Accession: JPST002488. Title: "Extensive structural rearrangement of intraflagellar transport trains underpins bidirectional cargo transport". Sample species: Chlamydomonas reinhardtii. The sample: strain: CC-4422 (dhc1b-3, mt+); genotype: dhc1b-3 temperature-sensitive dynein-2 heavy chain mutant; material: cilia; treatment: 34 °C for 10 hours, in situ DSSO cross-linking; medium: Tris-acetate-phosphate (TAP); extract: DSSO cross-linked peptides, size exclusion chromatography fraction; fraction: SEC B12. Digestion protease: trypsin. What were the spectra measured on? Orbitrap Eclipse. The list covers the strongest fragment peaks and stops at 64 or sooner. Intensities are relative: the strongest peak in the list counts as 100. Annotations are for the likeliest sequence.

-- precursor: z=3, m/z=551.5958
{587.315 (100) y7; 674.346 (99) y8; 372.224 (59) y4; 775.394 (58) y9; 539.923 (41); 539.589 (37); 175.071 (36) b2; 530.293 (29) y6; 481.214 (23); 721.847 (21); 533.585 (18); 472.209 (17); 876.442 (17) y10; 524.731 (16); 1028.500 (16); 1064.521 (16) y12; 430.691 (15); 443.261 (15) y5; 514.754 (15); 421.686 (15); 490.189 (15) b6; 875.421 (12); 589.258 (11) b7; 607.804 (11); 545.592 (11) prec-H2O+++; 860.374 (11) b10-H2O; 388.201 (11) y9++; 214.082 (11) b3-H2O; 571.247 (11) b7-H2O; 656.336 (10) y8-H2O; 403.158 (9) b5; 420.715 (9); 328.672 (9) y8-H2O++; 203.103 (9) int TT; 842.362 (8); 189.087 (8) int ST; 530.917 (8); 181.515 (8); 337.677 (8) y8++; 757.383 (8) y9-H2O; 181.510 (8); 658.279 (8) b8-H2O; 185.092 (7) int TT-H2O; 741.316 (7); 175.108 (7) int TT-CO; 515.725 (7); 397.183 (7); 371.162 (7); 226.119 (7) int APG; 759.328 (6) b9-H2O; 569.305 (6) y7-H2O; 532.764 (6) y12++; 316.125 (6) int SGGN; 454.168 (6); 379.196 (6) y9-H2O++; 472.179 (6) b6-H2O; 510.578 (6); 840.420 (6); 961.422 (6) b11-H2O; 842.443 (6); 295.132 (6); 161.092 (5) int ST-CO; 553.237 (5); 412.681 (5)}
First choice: SSGGNSVSTTTSGSAPGAK (prob. 99%)
Calculated mass: 1651.7649 Da | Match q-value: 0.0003 | Protein match: EF-hand domain-containing protein (CHLRE_01g036150v5, A0A2K3E723) | Observed mass: 1651.766 Da | Order not shown by the fragments: G3-N5, S8-T9, P16-K19